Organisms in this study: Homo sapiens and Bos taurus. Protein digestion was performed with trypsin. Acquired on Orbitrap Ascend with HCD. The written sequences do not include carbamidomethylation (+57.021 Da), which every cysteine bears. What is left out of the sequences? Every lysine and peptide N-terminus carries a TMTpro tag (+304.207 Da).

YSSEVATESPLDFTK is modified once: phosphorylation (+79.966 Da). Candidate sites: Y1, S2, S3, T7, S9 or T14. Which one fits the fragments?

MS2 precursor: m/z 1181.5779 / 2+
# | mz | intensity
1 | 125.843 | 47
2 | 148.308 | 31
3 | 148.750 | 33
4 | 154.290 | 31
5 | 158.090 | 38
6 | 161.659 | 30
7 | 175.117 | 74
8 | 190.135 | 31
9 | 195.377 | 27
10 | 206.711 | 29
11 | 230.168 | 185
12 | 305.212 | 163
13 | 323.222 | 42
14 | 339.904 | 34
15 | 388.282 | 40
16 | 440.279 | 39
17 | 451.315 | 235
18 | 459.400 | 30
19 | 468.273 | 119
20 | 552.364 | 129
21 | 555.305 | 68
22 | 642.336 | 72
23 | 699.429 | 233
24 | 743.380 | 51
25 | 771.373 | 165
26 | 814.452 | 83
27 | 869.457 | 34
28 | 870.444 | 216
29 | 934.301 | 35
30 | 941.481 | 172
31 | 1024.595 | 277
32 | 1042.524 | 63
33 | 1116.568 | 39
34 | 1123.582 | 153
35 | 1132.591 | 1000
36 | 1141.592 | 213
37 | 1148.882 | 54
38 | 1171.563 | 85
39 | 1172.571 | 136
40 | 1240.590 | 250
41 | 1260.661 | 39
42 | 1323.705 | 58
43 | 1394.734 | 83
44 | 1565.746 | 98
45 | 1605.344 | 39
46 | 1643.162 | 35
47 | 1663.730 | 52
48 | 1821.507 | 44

The modification must be on S9, not on T7, to fit b7 at 1042.524 and b8 at 1171.563. Supporting ion data: y2 at 552.364, y3 at 699.429 and y6 at 1024.595. Fit: S9, not T14. S9 fits b4 at 771.373, b5 at 870.444 and b6 at 941.481; the alternative, S3, fails to. S9 bears the modification, and the peptide is YSSEVATES(+79.97)PLDFTK.

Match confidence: near certain, 99%
Marked peaks: tag ion 305.212; a1 440.279; y1 451.315; b1 468.273; y2 552.364; b2 555.305; b3 642.336; y3 699.429; a4 743.380; b4 771.373; y4 814.452; b5 870.444; b6 941.481; y6 1024.595; b7 1042.524; precursor-H3PO4++ 1132.591; b8 1171.563; precursor-H2O++ 1172.571; b9-H3PO4 1240.590; y9-H3PO4 1323.705; y10-H3PO4 1394.734; b12-H3PO4 1565.746; b12 1663.730